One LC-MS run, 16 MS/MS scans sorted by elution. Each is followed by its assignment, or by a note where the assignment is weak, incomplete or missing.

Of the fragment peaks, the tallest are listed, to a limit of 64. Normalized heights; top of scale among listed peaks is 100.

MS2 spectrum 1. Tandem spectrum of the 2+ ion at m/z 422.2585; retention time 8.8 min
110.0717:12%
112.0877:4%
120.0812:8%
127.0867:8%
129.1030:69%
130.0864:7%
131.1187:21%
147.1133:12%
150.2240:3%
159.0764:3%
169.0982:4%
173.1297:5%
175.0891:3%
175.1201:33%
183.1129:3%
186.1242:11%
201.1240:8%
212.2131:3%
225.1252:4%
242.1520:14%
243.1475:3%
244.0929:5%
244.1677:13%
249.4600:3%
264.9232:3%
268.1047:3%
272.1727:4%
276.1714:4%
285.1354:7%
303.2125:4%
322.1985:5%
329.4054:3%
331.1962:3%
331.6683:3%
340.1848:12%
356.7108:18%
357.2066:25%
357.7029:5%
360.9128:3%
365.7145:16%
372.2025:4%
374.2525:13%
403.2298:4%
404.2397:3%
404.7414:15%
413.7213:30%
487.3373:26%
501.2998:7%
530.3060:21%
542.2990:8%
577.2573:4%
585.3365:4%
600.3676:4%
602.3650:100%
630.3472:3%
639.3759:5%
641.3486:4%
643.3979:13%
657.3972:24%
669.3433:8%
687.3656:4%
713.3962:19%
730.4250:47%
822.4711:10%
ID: IQDIAKR, probable
Modified residues: none
Monoisotopic mass: 842.4974 Da
Error: +6.0 ppm
Explained intensity: 46%
Backbone bonds with an ion: 6 of 6
Protein match: Rrf2 family transcriptional regulator (C3Y92_13390, A0A4P6HLX2)
Order not fixed by the main ion series: none
Annotation:
- 175.1201: y1
- 303.2125: y2
- 374.2525: y3
- 487.3373: y4
- 244.1677: y4++
- 602.3650: y5
- 730.4250: y6
- 365.7145: y6++
- 242.1520: b2
- 585.3365: y5-NH3
- 713.3962: y6-NH3
- 356.7108: y6-H2O++
- 357.2066: y6-NH3++
- 225.1252: b2-NH3
- 244.0929: int(QD)
- 112.0877: immonium R-NH3

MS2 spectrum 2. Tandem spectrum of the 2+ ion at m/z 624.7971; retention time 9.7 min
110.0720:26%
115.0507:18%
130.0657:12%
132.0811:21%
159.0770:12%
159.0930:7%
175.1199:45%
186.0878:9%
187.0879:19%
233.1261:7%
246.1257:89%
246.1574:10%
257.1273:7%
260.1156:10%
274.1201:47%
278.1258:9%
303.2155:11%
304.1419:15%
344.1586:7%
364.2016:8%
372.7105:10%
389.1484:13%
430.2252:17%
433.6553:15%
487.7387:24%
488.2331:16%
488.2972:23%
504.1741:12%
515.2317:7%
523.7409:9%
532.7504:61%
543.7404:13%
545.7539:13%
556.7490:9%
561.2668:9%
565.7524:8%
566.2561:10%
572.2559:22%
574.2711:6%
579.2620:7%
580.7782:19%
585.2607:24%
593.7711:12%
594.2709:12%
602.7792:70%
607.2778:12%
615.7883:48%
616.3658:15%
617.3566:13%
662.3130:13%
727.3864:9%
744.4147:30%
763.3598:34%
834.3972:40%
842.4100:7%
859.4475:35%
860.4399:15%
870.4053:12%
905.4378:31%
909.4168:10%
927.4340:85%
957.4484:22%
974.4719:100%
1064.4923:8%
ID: no reliable match

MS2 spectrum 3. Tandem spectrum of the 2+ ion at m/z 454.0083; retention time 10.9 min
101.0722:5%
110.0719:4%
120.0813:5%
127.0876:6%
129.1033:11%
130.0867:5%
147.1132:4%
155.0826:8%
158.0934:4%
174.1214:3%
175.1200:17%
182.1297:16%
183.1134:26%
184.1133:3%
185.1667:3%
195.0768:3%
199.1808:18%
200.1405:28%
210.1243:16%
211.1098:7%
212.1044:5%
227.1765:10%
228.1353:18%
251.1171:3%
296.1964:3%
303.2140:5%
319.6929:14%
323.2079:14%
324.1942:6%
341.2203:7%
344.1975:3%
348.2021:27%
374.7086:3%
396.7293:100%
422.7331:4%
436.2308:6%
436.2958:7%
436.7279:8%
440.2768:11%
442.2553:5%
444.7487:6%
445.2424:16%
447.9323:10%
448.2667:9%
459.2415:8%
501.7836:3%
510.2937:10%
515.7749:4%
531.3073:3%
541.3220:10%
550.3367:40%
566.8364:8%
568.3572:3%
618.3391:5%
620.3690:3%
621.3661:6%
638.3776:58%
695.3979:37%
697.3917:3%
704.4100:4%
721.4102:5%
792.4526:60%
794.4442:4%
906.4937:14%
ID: unidentified
Part of the spectrum fits: QVIINPGPTHKR, charge 3, m/z 453.93; its peaks: y1 175.1200, b2 228.1353, y2 303.2140, b3 341.2203, y4 541.3220, y5 638.3776, y6 695.3979, y7 792.4526, y8 906.4937

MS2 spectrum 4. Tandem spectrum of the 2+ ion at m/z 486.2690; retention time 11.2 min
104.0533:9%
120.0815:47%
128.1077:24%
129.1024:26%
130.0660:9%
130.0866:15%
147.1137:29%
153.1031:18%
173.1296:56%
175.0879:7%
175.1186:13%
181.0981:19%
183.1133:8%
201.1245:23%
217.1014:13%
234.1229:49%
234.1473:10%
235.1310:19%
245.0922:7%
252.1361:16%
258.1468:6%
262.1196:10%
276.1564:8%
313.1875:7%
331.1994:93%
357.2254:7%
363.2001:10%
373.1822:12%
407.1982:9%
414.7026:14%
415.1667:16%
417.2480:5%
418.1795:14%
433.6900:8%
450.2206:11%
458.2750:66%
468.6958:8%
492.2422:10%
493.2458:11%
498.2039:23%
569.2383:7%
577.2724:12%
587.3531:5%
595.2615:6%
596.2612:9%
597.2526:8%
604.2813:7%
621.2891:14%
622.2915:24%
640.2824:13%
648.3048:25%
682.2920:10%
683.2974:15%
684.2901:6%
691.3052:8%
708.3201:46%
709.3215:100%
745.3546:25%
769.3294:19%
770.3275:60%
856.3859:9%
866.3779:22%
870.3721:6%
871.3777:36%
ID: unknown

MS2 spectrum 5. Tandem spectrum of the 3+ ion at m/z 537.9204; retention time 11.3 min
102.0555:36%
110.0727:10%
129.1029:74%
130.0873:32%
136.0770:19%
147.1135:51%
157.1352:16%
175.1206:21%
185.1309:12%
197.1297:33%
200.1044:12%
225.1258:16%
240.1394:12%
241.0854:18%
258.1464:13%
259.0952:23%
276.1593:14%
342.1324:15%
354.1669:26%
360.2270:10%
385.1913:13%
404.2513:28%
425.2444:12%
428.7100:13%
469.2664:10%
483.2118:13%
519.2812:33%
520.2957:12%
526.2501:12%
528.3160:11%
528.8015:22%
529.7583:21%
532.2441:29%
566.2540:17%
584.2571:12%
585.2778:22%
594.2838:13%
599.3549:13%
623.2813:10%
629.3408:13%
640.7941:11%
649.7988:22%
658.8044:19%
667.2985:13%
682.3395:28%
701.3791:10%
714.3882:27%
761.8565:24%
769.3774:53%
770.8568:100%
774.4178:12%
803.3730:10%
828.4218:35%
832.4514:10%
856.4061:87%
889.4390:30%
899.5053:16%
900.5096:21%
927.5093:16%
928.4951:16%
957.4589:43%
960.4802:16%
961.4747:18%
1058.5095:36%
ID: unidentified

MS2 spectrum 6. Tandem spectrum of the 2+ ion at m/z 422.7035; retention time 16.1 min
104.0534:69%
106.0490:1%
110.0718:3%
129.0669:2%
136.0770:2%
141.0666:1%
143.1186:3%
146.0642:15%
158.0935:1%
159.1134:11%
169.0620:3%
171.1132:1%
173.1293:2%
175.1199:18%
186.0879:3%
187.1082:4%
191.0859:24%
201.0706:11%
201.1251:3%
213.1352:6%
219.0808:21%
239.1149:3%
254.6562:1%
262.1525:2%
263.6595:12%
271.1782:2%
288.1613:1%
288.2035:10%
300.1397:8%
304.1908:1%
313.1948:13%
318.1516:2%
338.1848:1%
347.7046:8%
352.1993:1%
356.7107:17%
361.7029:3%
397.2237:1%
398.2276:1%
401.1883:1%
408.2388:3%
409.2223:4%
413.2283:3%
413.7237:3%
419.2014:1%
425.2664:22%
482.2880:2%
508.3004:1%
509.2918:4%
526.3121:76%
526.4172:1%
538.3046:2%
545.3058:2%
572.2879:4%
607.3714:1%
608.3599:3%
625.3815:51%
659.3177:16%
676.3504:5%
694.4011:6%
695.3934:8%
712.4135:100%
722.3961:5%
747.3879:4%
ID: GQSYFSR, likely
Annotation:
- 175.1199: y1
- 262.1525: y2
- 409.2223: y3
- 572.2879: y4
- 659.3177: y5
- 186.0879: b2
- 169.0620: b2-NH3
- 158.0935: a2
- 136.0770: immonium Y

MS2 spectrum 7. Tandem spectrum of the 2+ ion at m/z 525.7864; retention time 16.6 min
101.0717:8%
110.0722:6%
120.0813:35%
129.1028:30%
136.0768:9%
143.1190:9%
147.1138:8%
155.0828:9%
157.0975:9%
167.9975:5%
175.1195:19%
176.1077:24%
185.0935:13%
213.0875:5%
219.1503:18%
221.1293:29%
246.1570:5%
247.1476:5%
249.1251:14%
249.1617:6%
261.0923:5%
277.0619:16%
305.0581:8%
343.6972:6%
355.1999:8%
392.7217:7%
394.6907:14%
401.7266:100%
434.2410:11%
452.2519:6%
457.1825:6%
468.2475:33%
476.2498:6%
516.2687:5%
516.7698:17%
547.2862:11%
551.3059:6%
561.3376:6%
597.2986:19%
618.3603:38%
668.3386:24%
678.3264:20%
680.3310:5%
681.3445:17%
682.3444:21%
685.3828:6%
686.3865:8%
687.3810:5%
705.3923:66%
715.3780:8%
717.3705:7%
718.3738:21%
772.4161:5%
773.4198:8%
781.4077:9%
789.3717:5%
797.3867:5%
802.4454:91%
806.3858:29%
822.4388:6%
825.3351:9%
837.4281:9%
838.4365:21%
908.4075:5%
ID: FTPSGSVTVR, confident
Modified residues: none
Monoisotopic mass: 1049.5506 Da
Error: +7.3 ppm
Explained intensity: 44%
Backbone bonds with an ion: 6 of 9
Protein match: histidine kinase (C3Y92_03180, A0A4P6HIE4)
Order not fixed by the main ion series: S6-V9
Annotation:
- 175.1195: y1
- 561.3376: y5
- 618.3603: y6
- 705.3923: y7
- 802.4454: y8
- 401.7266: y8++
- 452.2519: y9++
- 249.1251: b2
- 687.3810: y7-H2O
- 392.7217: y8-H2O++
- 221.1293: a2
- 157.0975: int(PS-CO)
- 185.0935: int(PS)
- 120.0813: immonium F
Likely also present: FVQMATEAR, charge 2, m/z 526.77; its peaks: y2 246.1570, b2 247.1476, y4 476.2498, y5 547.2862, b6 678.3264, y7 806.3858

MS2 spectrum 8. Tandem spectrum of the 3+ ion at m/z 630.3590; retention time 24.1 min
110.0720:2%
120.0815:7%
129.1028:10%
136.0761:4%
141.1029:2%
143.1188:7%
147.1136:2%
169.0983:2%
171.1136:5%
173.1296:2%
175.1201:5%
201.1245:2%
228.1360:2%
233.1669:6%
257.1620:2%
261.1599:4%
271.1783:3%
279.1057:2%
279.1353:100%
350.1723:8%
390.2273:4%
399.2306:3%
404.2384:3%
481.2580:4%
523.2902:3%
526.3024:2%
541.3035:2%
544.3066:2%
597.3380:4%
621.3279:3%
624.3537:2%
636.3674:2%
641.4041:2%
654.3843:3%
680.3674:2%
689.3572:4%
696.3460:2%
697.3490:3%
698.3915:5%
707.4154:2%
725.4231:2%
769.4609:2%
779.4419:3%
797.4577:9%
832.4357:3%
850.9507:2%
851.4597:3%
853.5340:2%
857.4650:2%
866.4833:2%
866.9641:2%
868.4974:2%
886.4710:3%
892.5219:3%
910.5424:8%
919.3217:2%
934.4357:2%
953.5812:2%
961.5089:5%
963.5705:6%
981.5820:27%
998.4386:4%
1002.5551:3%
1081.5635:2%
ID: QNLVITQLTTEVNFLR, unlikely
Annotation:
- 175.1201: y1
- 797.4577: b7
- 910.5424: b8
- 271.1783: y2-NH3
- 961.5089: y8-H2O
- 481.2580: y8-H2O++
- 779.4419: b7-H2O
- 892.5219: b8-H2O
- 769.4609: a7
- 624.3537: prec-H2O+++
- 120.0815: immonium F

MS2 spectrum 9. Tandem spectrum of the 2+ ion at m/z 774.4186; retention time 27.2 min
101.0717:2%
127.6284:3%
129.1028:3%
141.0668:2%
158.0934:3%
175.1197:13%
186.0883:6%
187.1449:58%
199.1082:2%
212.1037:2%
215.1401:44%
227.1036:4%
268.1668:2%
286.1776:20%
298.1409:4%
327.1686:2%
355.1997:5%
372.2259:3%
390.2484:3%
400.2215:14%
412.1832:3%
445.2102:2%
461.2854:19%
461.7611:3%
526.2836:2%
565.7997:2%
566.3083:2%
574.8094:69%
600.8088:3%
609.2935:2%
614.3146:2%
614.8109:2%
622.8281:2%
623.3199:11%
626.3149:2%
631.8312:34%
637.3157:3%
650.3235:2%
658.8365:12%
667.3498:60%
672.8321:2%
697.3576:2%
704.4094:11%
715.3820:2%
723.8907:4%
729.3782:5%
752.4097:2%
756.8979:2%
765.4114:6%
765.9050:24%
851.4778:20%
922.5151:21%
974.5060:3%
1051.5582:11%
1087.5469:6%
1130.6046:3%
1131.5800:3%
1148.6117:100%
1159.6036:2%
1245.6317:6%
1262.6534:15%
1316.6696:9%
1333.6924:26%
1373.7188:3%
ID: unidentified

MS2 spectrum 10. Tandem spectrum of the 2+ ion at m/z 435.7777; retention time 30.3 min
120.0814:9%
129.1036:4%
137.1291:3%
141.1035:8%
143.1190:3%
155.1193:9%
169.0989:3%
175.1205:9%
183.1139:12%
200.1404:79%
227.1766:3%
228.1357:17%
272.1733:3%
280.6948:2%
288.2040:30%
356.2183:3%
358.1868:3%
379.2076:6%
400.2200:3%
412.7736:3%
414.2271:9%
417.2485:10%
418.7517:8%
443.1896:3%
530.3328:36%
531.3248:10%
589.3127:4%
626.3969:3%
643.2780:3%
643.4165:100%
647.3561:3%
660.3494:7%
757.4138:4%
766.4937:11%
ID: NILLEIR, possible; or NLILEIR, possible
The I/L forms fit the peaks equally well.
Annotation, taking the likeliest candidate:
- 175.1205: y1
- 288.2040: y2
- 417.2485: y3
- 530.3328: y4
- 643.4165: y5
- 228.1357: b2
- 400.2200: y3-NH3
- 626.3969: y5-NH3
- 200.1404: a2
- 227.1766: int(IL)
- 356.2183: int(LLE)

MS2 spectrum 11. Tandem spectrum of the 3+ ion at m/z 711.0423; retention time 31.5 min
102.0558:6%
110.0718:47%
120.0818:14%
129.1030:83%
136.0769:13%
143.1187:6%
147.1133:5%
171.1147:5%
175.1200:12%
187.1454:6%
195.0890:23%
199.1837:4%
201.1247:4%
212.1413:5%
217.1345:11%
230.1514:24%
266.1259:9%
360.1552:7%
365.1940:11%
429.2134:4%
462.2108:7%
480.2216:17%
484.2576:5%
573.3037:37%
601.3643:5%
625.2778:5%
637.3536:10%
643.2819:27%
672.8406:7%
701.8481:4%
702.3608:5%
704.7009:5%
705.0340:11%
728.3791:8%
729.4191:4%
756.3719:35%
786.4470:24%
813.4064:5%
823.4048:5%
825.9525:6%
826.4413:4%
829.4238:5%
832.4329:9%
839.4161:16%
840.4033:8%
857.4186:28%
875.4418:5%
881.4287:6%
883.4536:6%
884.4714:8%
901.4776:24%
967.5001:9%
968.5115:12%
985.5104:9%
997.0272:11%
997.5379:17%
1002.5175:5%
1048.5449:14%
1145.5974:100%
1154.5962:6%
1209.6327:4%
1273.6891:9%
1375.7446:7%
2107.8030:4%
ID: unidentified

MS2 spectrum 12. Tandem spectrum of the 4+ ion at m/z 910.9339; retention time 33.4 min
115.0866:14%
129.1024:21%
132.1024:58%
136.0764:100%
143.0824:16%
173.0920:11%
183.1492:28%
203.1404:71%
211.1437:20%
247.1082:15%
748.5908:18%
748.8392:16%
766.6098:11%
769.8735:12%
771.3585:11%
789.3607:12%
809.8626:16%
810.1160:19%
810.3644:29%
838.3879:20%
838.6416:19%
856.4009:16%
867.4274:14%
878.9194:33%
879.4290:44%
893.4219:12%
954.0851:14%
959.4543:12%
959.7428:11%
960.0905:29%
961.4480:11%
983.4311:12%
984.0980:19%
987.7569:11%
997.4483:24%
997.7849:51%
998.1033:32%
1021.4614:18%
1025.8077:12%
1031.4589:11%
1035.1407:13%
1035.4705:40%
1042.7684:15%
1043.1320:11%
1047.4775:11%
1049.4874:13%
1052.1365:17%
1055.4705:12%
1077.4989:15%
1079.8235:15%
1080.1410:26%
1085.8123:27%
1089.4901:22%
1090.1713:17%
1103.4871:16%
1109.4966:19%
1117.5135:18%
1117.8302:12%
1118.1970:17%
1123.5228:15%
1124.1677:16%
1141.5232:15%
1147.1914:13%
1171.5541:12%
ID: unassigned

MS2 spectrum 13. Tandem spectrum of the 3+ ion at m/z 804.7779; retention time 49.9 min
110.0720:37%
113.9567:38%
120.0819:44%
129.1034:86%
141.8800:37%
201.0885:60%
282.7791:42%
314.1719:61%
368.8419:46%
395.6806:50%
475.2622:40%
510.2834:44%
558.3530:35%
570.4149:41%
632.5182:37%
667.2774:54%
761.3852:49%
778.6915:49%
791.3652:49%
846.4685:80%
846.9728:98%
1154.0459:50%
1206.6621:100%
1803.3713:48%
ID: AELLFFPLFQPEGNHVLLTAR, possible
Annotation:
- 846.4685: y15++
- 201.0885: b2
- 314.1719: b3
- 1206.6621: b10
- 110.0720: immonium H
- 120.0819: immonium F
- 846.9728: y15++ isotope

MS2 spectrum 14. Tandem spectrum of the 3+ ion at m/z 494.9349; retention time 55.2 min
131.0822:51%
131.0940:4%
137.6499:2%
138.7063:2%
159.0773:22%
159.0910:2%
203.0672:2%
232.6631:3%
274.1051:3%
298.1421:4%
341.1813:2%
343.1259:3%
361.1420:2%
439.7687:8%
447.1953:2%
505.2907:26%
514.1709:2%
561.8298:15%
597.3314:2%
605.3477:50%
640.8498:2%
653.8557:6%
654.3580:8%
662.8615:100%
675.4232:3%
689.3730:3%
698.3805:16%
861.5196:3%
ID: not identified

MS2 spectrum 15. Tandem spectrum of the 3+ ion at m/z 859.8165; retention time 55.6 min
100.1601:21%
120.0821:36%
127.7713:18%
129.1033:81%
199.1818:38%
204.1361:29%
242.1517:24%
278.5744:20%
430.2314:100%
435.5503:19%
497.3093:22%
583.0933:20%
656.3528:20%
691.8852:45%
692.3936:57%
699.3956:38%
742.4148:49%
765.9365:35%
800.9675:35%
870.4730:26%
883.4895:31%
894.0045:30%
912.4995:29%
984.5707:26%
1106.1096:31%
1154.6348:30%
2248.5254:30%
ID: VINGITGEVLEEGALVLQAQLPEGK, probable
Modified residues: none
Monoisotopic mass: 2576.4061 Da
Error: +8.3 ppm
Explained intensity: 39%
Backbone bonds with an ion: 6 of 24
Protein match: Uncharacterized protein (C3Y92_13295, A0A4P6HS32)
Order not fixed by the main ion series: V1-I5, T6-V9, L10-L17, A19-L21, P22-E23, G24-K25
Annotation:
- 204.1361: y2
- 430.2314: y4
- 742.4148: y7
- 870.4730: y8
- 497.3093: b5
- 883.4895: b9
- 129.1033: y1-H2O
- 242.1517: int(GAL)

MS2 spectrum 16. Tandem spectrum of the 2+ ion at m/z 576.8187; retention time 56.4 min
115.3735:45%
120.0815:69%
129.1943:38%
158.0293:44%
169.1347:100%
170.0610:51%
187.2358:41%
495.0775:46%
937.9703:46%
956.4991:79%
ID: VPVPEINQEK, possible
Annotation:
- 956.4991: y8
- 169.1347: a2

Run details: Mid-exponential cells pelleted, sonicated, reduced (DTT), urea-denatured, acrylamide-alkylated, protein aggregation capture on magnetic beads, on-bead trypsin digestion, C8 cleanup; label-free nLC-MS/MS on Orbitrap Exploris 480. Conditions of this sample: material: cells; genotype: wild type; treatment: electron donor: methanol; dose: 20 mM; medium: sulfate basal medium with cobalt and vitamin B12; time: mid-exponential phase. Digestion was done with trypsin. The measurements used Orbitrap Exploris 480 as the mass spectrometer and HCD for fragmentation.